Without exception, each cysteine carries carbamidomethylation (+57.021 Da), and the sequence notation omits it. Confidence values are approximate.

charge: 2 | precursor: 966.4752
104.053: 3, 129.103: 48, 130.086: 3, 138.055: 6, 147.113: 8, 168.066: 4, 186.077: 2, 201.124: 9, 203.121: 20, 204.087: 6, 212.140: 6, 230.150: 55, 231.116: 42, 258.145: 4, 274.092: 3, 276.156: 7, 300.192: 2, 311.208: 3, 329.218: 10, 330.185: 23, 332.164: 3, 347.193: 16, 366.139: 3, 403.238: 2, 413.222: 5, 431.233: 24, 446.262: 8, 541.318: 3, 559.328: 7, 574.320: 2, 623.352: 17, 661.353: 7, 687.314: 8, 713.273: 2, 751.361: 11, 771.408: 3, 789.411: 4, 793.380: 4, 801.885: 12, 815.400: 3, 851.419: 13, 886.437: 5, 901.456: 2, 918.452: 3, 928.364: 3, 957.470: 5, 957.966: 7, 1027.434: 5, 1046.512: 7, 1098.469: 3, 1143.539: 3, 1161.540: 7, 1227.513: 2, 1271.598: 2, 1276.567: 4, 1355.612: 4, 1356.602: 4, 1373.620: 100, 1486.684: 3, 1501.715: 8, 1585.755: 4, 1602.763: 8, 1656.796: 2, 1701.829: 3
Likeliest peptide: MVVTKPDDQEQSQVAEK
Estimated probability: 0.99
Alternative assignments: n/a
Calculated mass: 1930.9306 Da
Error: +2.7 ppm
Bond coverage: 15 of 16
Precursor neutral mass: 1930.936 Da
Residues the ladder does not order: M1-V2
Labelled peaks:
104.053: 3 (imm M), 129.103: 48 (y1-18), 130.086: 3 (y1-17), 138.055: 6 (?), 147.113: 8 (y1), 168.066: 4 (?), 186.077: 2 (?), 201.124: 9 (internal VT), 203.121: 20 (a2), 204.087: 6 (?), 212.140: 6 (internal TK-18), 230.150: 55 (internal TK), 231.116: 42 (b2), 258.145: 4 (y2-18), 274.092: 3 (?), 276.156: 7 (y2), 300.192: 2 (internal VVT), 311.208: 3 (internal VTK-18), 329.218: 10 (internal VTK), 330.185: 23 (b3), 332.164: 3 (?), 347.193: 16 (y3), 366.139: 3 (?), 403.238: 2 (a4), 413.222: 5 (b4-18), 431.233: 24 (b4), 446.262: 8 (y4), 541.318: 3 (b5-18), 559.328: 7 (b5), 574.320: 2 (y5), 623.352: 17 (?), 661.353: 7 (y6), 687.314: 8 (y12^2), 713.273: 2 (internal PDDQEQ), 751.361: 11 (y13^2), 771.408: 3 (b7), 789.411: 4 (y7), 793.380: 4 (b14^2), 801.885: 12 (y14^2), 815.400: 3 (?), 851.419: 13 (y15^2), 886.437: 5 (b8), 901.456: 2 (?), 918.452: 3 (y8), 928.364: 3 (?), 957.470: 5 (p-18^2), 957.966: 7 (p-17^2), 1027.434: 5 (?), 1046.512: 7 (y9), 1098.469: 3 (?), 1143.539: 3 (b10), 1161.540: 7 (y10), 1227.513: 2 (?), 1271.598: 2 (b11), 1276.567: 4 (y11), 1355.612: 4 (y12-18), 1356.602: 4 (y12-17), 1373.620: 100 (y12), 1486.684: 3 (b13), 1501.715: 8 (y13), 1585.755: 4 (b14), 1602.763: 8 (y14), 1656.796: 2 (b15), 1701.829: 3 (y15)

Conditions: The sample was sourced from Homo sapiens. Conditions of this sample: material: blood plasma. Dissociation method: HCD.